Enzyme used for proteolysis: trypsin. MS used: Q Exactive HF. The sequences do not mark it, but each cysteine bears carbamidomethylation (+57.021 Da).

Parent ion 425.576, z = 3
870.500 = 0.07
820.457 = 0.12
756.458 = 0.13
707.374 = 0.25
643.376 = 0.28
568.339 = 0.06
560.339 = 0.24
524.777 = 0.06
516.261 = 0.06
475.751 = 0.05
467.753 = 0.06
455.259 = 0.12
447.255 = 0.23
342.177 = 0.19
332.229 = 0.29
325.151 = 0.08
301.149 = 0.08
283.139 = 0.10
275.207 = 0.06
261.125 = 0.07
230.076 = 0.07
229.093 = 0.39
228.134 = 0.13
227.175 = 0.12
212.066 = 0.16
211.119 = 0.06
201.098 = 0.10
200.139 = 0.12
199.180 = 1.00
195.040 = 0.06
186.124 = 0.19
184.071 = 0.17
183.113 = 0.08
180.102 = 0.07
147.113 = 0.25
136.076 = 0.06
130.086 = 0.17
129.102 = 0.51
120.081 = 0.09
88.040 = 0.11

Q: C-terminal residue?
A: That is lysine (K).

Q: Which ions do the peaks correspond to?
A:
m/z 147.113: y1
m/z 275.207: y2
m/z 332.229: y3
m/z 447.255: y4
m/z 560.339: y5
m/z 707.374: y6
m/z 820.457: y7
m/z 467.753: y8++
m/z 524.777: y9++
m/z 227.175: b2
m/z 455.259: b4
m/z 568.339: b5
m/z 129.102: y1-H2O
m/z 130.086: y1-NH3
m/z 643.376: y6-CH4SO
m/z 756.458: y7-CH4SO
m/z 870.500: y8-CH4SO
m/z 516.261: y9-NH3++
m/z 199.180: a2
m/z 186.124: int GK
m/z 200.139: int IN-CO
m/z 201.098: int NN-CO
m/z 228.134: int IN
m/z 229.093: int NN
m/z 261.125: int IM(+15.99)
m/z 301.149: int DGK
m/z 342.177: int INN
m/z 88.040: imm. D

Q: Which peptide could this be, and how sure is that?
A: LINNIM(+15.99)LDGKK
Assignment confidence: 0.90
Not ruled out: LINNIM(+15.99)IDGKK (0.10)

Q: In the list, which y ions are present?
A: y1, y2, y3, y4, y5, y6, y7, y8 and y9.

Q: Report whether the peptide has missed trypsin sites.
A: No cut occurred after K10, so the count is 1.

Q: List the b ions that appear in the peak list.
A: b2, b4 and b5.

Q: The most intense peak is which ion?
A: At m/z 199.180: a2, corresponding to the first 2 residues (LI), charge 1+, minus CO.